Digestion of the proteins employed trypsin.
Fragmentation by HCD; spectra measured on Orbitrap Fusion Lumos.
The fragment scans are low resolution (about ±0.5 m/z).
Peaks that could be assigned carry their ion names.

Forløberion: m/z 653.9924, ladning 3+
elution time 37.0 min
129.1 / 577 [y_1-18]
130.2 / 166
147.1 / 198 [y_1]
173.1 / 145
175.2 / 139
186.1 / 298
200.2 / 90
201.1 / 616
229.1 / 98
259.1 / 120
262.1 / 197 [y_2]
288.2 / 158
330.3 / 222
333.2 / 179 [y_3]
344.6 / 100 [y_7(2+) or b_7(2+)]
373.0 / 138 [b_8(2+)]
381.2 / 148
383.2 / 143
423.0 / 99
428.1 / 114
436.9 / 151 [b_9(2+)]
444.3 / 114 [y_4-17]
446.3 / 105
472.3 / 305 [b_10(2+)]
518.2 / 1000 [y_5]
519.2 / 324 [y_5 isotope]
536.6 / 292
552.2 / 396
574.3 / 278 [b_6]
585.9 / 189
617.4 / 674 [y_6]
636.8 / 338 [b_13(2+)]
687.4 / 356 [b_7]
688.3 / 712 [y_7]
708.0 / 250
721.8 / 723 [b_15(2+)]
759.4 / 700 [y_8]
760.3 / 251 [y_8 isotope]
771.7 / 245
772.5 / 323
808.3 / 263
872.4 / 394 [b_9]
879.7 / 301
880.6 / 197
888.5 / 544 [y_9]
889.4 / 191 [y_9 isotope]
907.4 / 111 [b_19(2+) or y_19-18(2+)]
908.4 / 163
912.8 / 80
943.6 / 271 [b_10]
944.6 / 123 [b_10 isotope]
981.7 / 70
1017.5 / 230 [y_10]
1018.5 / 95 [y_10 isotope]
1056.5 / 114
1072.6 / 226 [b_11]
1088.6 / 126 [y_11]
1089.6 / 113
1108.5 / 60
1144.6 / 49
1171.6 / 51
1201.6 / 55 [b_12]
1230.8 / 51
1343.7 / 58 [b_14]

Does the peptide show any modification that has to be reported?
None.

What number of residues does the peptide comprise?
20 residues long.

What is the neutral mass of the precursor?
With 1.00728 as the proton mass, (m/z − 1.00728) × 3 = 1958.955 Da.

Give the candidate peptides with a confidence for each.
KSGETALGQAEEAAVGQADK
Reliability: almost certain